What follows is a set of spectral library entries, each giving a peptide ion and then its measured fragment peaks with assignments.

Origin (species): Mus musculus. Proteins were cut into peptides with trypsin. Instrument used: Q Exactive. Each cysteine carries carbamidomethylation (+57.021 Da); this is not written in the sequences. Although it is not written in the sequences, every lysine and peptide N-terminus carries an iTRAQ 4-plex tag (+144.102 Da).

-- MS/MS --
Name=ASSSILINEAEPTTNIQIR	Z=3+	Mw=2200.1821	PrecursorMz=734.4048
m/z, INTENSITY, Ion
102.055, 6, imm. E
145.109, 6, whole tag
158.093, 3, y1-NH3
171.113, 7, int. PT-CO
175.119, 21, y1
181.097, 4, int. PT-H2O
199.108, 5, int. PT
199.181, 3, 
200.140, 4, int. IN-CO
201.087, 5, int. EA
216.098, 10, int. TN
216.146, 4, b1
226.083, 13, int. NE-H2O
228.134, 13, int. IN
242.150, 4, int. IQ
244.093, 25, int. NE
282.145, 4, 
288.203, 6, y2
303.179, 3, b2
315.130, 8, int. NEA
340.150, 4, 
341.218, 3, int. LIN
352.209, 7, 
357.177, 6, int. INE
359.240, 5, 
372.200, 4, b3-H2O
386.252, 4, 
390.211, 8, b3
408.751, 4, 
414.198, 9, int. PTTN
416.262, 10, y3
441.222, 7, 
449.248, 4, a4
459.232, 38, b4-H2O
471.773, 5, y8++
477.243, 43, b4
499.289, 4, 
527.283, 6, int. PTTNI
529.346, 8, y4
530.295, 11, 
535.292, 6, 
544.321, 4, 
562.333, 12, a5
572.317, 62, b5-H2O
589.330, 3, 
590.328, 80, b5
643.390, 11, y5
655.342, 4, int. PTTNIQ
675.418, 5, a6
685.404, 3, b6-H2O
702.411, 4, 
703.412, 97, b6
744.438, 21, y6
816.497, 15, b7
825.423, 4, 
845.485, 18, y7
898.513, 6, 
924.528, 6, y8-H2O
925.517, 6, y8-NH3
930.541, 5, b8
942.538, 100, y8
1053.569, 4, y9-H2O
1071.581, 15, y9
1142.618, 11, y10
Reliability: 0.90

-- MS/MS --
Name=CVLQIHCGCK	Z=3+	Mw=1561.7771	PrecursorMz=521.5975
m/z, INTENSITY, Ion
101.071, 5, imm. Q
110.071, 68, imm. H
120.081, 5, 
133.043, 4, imm. C(cam)
136.076, 7, 
145.109, 30, whole tag
155.093, 4, 
158.092, 6, 
163.118, 6, 
175.119, 24, 
189.092, 4, 
218.162, 33, 
228.182, 5, 
232.111, 12, 
242.150, 4, int. LQ
246.157, 17, 
251.151, 3, int. IH
260.106, 10, 
277.144, 7, a1
291.215, 33, y1
292.177, 4, 
294.181, 3, 
298.097, 5, int. HC
305.140, 21, b1
305.161, 7, 
311.171, 4, 
324.159, 5, 
350.211, 9, 
373.190, 4, 
376.215, 4, a2
398.737, 26, 
403.181, 14, y5++
404.208, 30, b2
406.221, 6, 
408.224, 5, 
433.214, 5, 
451.245, 15, y2
489.299, 6, a3
493.314, 4, 
503.268, 11, 
504.256, 9, 
508.267, 45, y3
517.293, 45, b3
534.320, 13, 
577.289, 3, 
602.366, 5, 
617.356, 9, a4
619.296, 6, 
622.356, 3, 
645.351, 61, b4
651.272, 6, y4-NH3
653.373, 3, 
668.298, 63, y4
673.363, 3, 
690.332, 5, 
699.415, 28, 
709.842, 3, 
758.435, 15, b5
779.444, 10, 
796.468, 100, 
805.357, 19, y5
853.488, 12, 
897.517, 33, 
918.442, 5, y6
Reliability: 0.99

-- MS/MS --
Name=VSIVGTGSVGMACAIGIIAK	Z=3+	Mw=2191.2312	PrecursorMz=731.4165
m/z, INTENSITY, Ion
104.053, 13, imm. M
110.071, 17, 
120.081, 34, 
133.043, 12, imm. C(cam)
136.076, 29, 
145.109, 26, whole tag
159.092, 12, 
163.118, 9, 
169.133, 18, 
175.119, 30, 
197.128, 13, 
201.123, 9, int. SI
212.103, 8, 
213.087, 9, 
217.133, 7, 
226.118, 15, 
228.182, 9, 
232.075, 8, int. AC
232.140, 19, 
241.064, 11, 
291.214, 100, y1
301.200, 8, 
311.171, 14, 
355.161, 13, 
362.252, 65, y2
370.106, 9, 
383.215, 9, 
404.299, 9, 
438.284, 8, 
444.294, 29, b3
453.144, 38, 
463.775, 10, 
471.154, 12, 
475.336, 42, y3
477.295, 13, 
501.289, 14, 
530.285, 21, 
543.362, 35, b4
582.372, 11, b5-H2O
588.421, 13, y4
620.282, 22, 
629.352, 29, 
645.442, 53, y5
650.817, 9, 
653.411, 23, 
658.351, 8, 
701.433, 9, b6
724.449, 31, 
733.366, 15, 
742.438, 23, 
758.452, 9, b7
758.526, 16, y6
814.442, 18, 
827.477, 21, b8-H2O
837.532, 10, 
845.487, 19, b8
896.425, 9, 
913.513, 10, 
924.567, 9, 
926.545, 13, b9-H2O
986.565, 8, 
1001.575, 40, b10
1010.472, 20, 
1206.592, 9, 
Reliability: 0.99